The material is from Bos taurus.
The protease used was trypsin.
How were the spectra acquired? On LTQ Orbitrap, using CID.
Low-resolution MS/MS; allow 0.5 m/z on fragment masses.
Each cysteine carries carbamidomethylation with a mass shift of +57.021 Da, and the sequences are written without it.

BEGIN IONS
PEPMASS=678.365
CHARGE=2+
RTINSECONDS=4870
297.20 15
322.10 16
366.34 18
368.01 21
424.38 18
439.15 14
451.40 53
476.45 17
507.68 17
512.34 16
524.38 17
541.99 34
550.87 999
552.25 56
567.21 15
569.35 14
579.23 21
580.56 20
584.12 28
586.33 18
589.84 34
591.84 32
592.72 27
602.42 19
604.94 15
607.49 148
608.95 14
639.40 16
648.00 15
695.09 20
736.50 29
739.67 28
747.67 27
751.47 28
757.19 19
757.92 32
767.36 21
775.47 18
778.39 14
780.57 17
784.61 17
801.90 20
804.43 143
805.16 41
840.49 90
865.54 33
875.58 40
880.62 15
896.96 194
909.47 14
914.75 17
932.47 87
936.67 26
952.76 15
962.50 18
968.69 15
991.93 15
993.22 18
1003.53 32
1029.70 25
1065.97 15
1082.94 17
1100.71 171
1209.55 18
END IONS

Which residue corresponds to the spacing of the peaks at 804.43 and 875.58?
gap=71.15; residue=alanine (A); residue mass=71.04

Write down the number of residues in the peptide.
It has 15 residues.

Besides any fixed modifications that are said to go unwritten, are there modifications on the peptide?
None.

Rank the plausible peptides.
AALPAGAGASLEEAK 0.99

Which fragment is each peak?
  550.87 y12²⁺
  1100.71 y12
  607.49 y13²⁺
  804.43 y8
  932.47 y10
  552.25 b7
  875.58 y9
  1003.53 y11
  767.36 b10